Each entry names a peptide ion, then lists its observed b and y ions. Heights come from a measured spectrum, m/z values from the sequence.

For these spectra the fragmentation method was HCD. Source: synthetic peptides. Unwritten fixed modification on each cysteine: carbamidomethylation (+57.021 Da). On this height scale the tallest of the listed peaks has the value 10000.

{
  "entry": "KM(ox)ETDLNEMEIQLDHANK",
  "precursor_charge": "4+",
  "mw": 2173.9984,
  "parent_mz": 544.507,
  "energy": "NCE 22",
  "MZ": [147.113,261.156,311.131,332.193,349.185,367.673,400.201,413.214,424.695,443.215,469.756,481.230,489.216,506.228,518.924,534.278,557.267,584.279,599.798,621.255,664.319,682.975,697.363,721.341,734.339,777.883,825.421,835.396,848.382,938.505,977.424,1067.548],
  "rel": [300,300,400,200,300,400,600,1000,700,300,3899,1100,1899,300,300,10000,200,500,8599,6001,5000,700,600,4800,3201,300,1000,200,1300,300,1000,200],
  "ion": ["y1","y2","b5^2","y3","y6^2","b6^2","y10^3","y7^2","b7^2","y11^3","y8^2","y12^3","b8^2","b4","y13^3","y9^2","y14^3","y5","y10^2","b5","y11^2","y17^3","y6","y12^2","b6","y13^2","y7","y14^2","b7","y8","b8","y9"]
}

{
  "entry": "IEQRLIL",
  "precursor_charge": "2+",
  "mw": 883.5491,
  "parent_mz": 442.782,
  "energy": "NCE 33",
  "MZ": [132.102,243.134,264.150,514.371,527.294,640.378,642.430,753.462,771.472],
  "rel": [1700,2400,1400,900,4299,5498,8701,3201,10000],
  "ion": ["y1","b2","b4^2","y4","b4","b5","y5","b6","y6"]
}

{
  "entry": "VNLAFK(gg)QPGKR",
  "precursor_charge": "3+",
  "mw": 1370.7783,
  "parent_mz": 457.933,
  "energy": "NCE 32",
  "MZ": [175.119,214.119,229.148,303.214,327.203,360.235,414.246,457.288,487.780,523.299,579.841,585.347,636.862,827.485,974.553,1045.590],
  "rel": [1899,4399,300,200,600,700,2100,10000,4500,4399,2500,5200,1000,2600,2100,1600],
  "ion": ["y1","b2","y4^2","y2","b3","y3","y6^2","y4","y7^2","y8^2","y9^2","y5","y10^2","y6","y7","y8"]
}